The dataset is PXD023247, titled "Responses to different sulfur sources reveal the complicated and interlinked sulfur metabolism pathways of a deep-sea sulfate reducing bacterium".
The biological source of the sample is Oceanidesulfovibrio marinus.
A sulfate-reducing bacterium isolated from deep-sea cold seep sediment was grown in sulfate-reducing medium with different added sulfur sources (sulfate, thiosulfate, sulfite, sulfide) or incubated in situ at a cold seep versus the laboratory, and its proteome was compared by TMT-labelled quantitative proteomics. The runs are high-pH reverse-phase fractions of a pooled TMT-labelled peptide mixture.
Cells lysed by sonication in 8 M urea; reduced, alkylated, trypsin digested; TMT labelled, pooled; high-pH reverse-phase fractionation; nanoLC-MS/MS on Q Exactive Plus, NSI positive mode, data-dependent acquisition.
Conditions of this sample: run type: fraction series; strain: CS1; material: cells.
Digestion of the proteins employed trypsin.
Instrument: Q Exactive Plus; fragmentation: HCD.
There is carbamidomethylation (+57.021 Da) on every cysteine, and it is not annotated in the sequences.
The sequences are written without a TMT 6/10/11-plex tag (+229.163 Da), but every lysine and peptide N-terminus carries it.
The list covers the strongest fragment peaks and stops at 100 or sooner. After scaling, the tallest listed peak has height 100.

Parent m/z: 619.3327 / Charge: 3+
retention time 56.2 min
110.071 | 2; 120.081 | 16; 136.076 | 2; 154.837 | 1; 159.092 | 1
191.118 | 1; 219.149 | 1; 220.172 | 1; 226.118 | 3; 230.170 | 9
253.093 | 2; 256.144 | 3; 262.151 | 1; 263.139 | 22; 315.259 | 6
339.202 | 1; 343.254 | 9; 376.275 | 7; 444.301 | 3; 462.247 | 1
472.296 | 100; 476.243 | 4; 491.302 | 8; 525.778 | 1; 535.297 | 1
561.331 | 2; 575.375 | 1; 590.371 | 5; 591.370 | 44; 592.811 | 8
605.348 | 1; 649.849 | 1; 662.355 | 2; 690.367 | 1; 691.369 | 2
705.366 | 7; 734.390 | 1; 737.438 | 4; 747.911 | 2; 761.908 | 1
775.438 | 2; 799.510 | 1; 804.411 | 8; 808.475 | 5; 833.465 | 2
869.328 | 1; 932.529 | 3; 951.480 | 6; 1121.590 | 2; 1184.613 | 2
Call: LFDEVVHDPQIAPF, 0.99
Chemical formula: C85[13C]4H131N18[15N]O24; Calculated mass: 1854.9719 Da; Error: +2.4 ppm; Cleavages seen: 10 of 13; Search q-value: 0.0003; Measured neutral mass: 1854.976 Da; Termini: one end was not made by the enzyme; Order not shown by the fragments: F2-D3, P9-Q10, P13-F14
Ion assignments: {"110.07": "imm. H", "120.08": "imm. F", "230.17": "whole tag", "263.14": "y(2)", "315.26": "a(1)", "339.20": "int. PQI", "343.25": "b(1)", "535.30": "b(7)(2+)", "592.81": "b(8)(2+)", "605.35": "b(3)", "705.37": "b(10)(2+)", "734.39": "b(4)", "761.91": "b(11)(2+)", "833.47": "b(5)", "932.53": "b(6)", "1184.61": "b(8)"}